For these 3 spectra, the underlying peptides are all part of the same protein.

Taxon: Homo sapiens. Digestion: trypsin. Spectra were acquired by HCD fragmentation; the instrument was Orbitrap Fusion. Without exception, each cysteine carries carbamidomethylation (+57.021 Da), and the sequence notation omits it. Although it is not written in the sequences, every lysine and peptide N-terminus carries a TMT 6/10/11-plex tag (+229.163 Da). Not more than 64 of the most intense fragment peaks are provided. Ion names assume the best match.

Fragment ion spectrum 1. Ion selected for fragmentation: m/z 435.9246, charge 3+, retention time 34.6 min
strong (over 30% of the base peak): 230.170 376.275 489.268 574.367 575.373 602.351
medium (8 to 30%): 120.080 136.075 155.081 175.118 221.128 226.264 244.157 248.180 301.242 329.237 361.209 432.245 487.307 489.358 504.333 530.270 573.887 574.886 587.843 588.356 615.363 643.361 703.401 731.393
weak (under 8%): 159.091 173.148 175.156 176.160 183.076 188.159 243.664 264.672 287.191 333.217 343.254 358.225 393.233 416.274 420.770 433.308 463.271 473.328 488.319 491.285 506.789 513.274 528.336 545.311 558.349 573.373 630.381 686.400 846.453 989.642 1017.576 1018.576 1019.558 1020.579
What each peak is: 376.275 -> y1 +K; 504.333 -> y2 +Q; 575.373 -> y3 +A; 361.209 -> b1 +M; 432.245 -> b2 +A; 489.268 -> b3 +G; 602.351 -> b4 +L; 731.393 -> b5 +E; 487.307 -> y2-NH3; 244.157 -> y2-NH3++; 558.349 -> y3-NH3; 686.400 -> y4-H2O; 333.217 -> a1; 703.401 -> a5; 230.170 -> tag ion
Candidate peptides:
1) MAGLEAQK - almost certain, 99%

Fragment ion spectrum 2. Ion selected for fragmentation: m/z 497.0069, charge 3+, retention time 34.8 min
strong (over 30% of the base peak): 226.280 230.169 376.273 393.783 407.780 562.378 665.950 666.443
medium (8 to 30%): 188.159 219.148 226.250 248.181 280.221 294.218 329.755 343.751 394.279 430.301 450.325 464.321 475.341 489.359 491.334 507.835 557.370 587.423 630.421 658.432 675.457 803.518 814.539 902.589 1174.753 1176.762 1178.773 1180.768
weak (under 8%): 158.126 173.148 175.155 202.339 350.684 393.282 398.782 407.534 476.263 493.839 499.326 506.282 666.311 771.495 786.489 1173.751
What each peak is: 376.273 -> y1 +K; 475.341 -> y2 +V; 562.378 -> y3 +S; 675.457 -> y4 +L; 803.518 -> y5 +Q; 902.589 -> y6 +V; 587.423 -> b1 +K; 294.218 -> b1++; 343.751 -> b2++ +V; 407.780 -> b3++ +Q; 464.321 -> b4++ +L; 507.835 -> b5++ +S; 557.370 -> b6++ +V; 658.432 -> y4-NH3; 786.489 -> y5-NH3; 499.326 -> b5-NH3++; 491.334 -> precursor-NH3+++; 230.169 -> tag ion
Candidate peptides:
1) KVQLSVK - almost certain, 99%

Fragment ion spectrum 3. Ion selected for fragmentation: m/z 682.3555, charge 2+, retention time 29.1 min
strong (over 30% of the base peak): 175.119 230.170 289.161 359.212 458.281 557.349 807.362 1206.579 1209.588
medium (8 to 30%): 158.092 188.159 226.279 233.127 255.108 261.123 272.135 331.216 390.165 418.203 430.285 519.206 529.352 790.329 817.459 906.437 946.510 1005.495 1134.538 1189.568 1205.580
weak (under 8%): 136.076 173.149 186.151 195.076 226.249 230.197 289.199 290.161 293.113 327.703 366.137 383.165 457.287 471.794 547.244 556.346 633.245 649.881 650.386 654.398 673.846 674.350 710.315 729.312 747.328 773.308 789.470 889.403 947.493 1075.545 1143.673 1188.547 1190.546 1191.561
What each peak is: 175.119 -> y1 +R; 289.161 -> y2 +N; 418.203 -> y3 +E; 547.244 -> y4 +E; 710.315 -> y5 +Y; 807.362 -> y6 +P; 906.437 -> y7 +V; 1005.495 -> y8 +V; 359.212 -> b1 +E; 458.281 -> b2 +V; 557.349 -> b3 +V; 654.398 -> b4 +P; 817.459 -> b5 +Y; 946.510 -> b6 +E; 1075.545 -> b7 +E; 158.092 -> y1-NH3; 272.135 -> y2-NH3; 790.329 -> y6-NH3; 889.403 -> y7-NH3; 331.216 -> a1; 430.285 -> a2; 529.352 -> a3; 789.470 -> a5; 673.846 -> precursor-NH3++; 233.127 -> internal-PY-CO; 261.123 -> internal-PY; 293.113 -> internal-YE; 390.165 -> internal-PYE; 519.206 -> internal-PYEE; 633.245 -> internal-PYEEN; 136.076 -> immonium Y; 230.170 -> tag ion; 674.350 -> precursor-NH3++ isotope
Candidate peptides:
1) EVVPYEENR - almost certain, 99%

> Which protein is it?
Tyrosine-protein phosphatase non-receptor type 14 (PTPN14, Q15678).

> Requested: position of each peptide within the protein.
KVQLSVK (601-607), MAGLEAQK (855-862), EVVPYEENR (941-949).

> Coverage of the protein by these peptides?
The peptides include 24 of the 1187 residues of the protein (2%).